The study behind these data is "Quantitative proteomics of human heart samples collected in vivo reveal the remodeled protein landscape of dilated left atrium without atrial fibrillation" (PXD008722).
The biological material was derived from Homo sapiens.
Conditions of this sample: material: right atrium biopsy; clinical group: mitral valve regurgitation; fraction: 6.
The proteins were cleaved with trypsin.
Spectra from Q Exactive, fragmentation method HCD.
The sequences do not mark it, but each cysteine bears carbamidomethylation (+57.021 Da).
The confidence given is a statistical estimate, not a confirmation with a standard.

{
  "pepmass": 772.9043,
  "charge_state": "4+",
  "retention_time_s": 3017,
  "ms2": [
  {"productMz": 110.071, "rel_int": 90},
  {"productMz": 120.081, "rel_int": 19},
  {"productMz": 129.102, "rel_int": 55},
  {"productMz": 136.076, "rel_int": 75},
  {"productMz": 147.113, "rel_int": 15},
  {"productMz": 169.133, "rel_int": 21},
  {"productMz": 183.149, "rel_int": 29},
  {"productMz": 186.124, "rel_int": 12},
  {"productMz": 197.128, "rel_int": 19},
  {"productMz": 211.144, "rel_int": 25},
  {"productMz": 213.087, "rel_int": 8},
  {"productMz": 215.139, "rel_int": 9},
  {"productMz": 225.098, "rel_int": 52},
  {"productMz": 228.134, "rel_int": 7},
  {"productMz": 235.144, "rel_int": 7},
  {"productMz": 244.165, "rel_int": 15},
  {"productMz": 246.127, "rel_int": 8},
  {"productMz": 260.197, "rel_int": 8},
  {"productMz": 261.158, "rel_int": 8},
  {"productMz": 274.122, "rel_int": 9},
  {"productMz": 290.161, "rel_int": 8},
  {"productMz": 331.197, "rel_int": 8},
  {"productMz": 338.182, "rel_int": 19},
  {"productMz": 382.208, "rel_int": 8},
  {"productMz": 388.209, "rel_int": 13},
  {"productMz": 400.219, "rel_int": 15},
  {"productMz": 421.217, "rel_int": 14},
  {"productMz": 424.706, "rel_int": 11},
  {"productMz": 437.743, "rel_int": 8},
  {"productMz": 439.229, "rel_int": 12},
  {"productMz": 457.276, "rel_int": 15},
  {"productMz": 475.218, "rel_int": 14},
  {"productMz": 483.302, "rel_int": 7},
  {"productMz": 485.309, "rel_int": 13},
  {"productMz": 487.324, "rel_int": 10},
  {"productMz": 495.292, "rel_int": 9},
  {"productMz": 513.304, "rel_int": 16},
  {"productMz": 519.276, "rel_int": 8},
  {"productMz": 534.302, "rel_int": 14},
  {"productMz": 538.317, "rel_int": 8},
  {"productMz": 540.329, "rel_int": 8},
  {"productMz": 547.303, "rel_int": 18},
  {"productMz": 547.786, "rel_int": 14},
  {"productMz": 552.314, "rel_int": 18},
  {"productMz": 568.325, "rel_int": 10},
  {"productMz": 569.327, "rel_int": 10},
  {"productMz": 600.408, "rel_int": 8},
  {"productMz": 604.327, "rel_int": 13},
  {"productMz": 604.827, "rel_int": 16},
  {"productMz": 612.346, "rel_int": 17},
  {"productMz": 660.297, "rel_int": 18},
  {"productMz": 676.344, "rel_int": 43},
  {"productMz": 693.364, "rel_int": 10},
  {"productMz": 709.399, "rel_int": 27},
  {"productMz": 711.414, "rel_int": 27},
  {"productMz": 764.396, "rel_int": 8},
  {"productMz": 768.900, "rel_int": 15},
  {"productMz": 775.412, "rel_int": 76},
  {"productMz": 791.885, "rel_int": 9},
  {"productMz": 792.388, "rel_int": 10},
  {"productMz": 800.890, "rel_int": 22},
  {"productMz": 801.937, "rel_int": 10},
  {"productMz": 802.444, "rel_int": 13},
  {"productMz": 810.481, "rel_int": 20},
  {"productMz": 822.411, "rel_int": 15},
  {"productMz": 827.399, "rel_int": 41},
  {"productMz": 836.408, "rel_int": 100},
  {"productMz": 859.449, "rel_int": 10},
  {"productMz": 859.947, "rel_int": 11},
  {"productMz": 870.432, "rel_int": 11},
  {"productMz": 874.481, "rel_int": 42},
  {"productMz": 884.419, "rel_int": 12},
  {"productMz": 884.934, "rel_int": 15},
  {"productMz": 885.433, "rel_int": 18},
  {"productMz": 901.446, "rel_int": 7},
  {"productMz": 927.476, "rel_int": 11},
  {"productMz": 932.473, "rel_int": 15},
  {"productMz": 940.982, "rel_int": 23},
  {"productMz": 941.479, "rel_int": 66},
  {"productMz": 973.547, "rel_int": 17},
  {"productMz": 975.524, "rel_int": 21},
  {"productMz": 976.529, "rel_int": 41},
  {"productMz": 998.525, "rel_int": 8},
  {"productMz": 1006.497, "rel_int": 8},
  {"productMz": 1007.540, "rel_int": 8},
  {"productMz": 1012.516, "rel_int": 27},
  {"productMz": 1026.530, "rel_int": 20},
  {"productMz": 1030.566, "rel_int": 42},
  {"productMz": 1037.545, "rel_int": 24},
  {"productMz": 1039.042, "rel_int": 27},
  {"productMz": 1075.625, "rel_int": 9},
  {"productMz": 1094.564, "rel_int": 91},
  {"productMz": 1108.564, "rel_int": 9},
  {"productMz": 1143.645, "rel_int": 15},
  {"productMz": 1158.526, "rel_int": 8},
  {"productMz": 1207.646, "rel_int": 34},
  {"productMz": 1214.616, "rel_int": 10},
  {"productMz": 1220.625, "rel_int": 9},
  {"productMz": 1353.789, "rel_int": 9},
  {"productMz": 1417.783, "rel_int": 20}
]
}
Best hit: HSITLGW(+31.99)GKPVYDGGAPIIGYVVEM(+15.99)RPK
How sure: fairly high, 85%
Formula: C141H218N36O40S | Calculated monoisotopic mass: 3087.5852 Da | Mass error: +0.9 ppm | Bonds covered: 22 of 27 | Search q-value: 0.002 | Neutral mass: 3087.588 Da | Order not shown by the fragments: H1-S2, G6-W7, P10-V11, M25-R26
Fragment ions: imm. H = 110.071, y1-H2O+ = 129.102, imm. Y = 136.076, y1+ = 147.113, PV-CO internal = 169.133, PI-CO internal = 183.149, GK internal = 186.124, PV internal = 197.128, PI internal = 211.144, IT internal = 215.139, b2+ = 225.098, y2+ = 244.165, b3+ = 338.182, y6++ = 388.209, b4-H2O+ = 421.217, y7++ = 437.743, b4+ = 439.229, PVYD internal = 475.218, y4-CH4SO+ = 483.302, y8++ = 519.276, b5-H2O+ = 534.302, y4+ = 547.303, y9++ = 547.786, b5+ = 552.314, y10++ = 604.327, b11++ = 604.827, y5-CH4SO+ = 612.346, y5+ = 676.344, y12++ = 709.399, y6-CH4SO+ = 711.414, y6+ = 775.412, b15-H2O++ = 791.885, b15-H2O++ isotope = 792.388, b15++ = 800.890, y15++ = 801.937, y15++ isotope = 802.444, y7-CH4SO+ = 810.481, b7+ = 827.399, b16++ = 836.408, y16++ = 859.449, y16++ isotope = 859.947, y7+ = 874.481, b8+ = 884.419, b17++ = 884.934, b17++ isotope = 885.433, b18-H2O++ = 932.473, y17++ = 940.982, b18++ = 941.479, y8-CH4SO+ = 973.547, b9+ = 1012.516, b20++ = 1026.530, y9-CH4SO+ = 1030.566, y8+ = 1037.545, y19++ = 1039.042, y9+ = 1094.564, y10-CH4SO+ = 1143.645, y10+ = 1207.646, y12-CH4SO+ = 1353.789, y12+ = 1417.783